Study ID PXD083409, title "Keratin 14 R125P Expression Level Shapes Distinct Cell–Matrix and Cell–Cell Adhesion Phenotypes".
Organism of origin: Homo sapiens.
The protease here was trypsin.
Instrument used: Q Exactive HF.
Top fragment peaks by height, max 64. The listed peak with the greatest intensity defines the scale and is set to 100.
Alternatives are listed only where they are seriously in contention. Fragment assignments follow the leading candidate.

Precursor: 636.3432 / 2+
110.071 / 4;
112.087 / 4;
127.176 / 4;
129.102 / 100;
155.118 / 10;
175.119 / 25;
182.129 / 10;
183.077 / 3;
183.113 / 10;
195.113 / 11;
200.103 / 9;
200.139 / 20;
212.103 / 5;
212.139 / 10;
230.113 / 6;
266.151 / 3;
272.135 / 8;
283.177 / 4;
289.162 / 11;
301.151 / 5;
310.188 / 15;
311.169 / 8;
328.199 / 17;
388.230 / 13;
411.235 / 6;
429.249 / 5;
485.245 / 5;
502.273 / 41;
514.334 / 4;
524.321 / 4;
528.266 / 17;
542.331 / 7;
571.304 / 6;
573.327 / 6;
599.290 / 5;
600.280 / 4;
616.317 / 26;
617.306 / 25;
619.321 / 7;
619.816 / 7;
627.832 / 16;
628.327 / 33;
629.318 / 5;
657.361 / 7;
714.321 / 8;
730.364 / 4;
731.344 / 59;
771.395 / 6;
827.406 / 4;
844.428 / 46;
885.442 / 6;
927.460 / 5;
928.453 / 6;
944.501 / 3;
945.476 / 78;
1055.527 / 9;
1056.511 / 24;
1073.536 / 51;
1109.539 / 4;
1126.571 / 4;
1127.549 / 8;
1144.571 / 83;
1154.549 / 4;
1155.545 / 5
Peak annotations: 112.09 -> immonium R-NH3 | 175.12 -> y1 | 182.13 -> b2-H2O | 183.11 -> b2-NH3 | 200.14 -> b2 | 272.14 -> y2-NH3 | 289.16 -> y2 | 301.15 -> internal AQT | 310.19 -> b3-H2O | 311.17 -> b3-NH3 | 328.20 -> b3 | 388.23 -> y3 | 411.24 -> b4-H2O | 429.25 -> b4 | 485.25 -> y4-NH3 | 502.27 -> y4 | 514.33 -> a5 | 524.32 -> b5-H2O | 528.27 -> y9-NH3++ | 542.33 -> b5 | 599.29 -> y5-NH3 | 616.32 -> y5 | 627.83 -> p-NH3++ | 730.36 -> y6 | 927.46 -> y8-NH3 | 944.50 -> y8 | 1055.53 -> y9-NH3 | 1126.57 -> y10-NH3
Suggested sequence: KAQTLNNNVNR (confidence 99%)
Elemental formula: C51H90N20O18
Calculated monoisotopic mass: 1270.6742 Da
Precursor mass error: -1.8 ppm
Matched intensity: 32%
Source protein: Laminin subunit alpha-3 (LAMA3, Q16787)
Protein positions: 1915-1925
Neutral mass: 1270.672 Da